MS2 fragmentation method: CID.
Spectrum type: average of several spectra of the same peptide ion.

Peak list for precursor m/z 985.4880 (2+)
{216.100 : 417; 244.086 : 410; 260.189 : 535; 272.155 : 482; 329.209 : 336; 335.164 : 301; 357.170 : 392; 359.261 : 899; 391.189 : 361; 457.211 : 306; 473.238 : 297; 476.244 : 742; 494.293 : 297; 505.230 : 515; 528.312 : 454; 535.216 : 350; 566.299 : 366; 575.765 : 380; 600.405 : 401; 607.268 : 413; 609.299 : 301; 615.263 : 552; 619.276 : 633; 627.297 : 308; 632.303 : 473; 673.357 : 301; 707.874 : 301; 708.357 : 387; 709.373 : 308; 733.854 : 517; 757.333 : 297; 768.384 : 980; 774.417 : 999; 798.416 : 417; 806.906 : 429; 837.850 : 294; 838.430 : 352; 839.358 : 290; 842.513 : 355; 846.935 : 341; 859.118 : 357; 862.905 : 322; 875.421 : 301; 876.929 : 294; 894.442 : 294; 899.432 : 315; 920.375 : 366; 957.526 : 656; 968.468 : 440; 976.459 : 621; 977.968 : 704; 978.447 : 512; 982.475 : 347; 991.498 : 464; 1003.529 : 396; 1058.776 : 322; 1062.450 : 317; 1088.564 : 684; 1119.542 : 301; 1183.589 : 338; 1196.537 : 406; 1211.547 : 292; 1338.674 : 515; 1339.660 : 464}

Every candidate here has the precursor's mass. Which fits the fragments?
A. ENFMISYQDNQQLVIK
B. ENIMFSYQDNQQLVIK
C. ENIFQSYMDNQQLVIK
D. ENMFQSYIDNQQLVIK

ENIFQSYMDNQQLVIK, listed as C.

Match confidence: secure
Fragment assignments: 260.189 y2 +IK; 359.261 y3 +V; 600.405 y5 +QL; 842.513 y7 +NQ; 957.526 y8 +D; 1088.564 y9 +M; 1338.674 y11 +SY; 733.854 y12(2+) +Q; 244.086 b2 +EN; 357.170 b3 +I; 632.303 b5 +FQ; 798.416 y13-H2O(2+); 615.263 b5-NH3; 216.100 a2; 976.459 p-H2O(2+); 476.244 IFQS internal; 1339.660 y11 iso1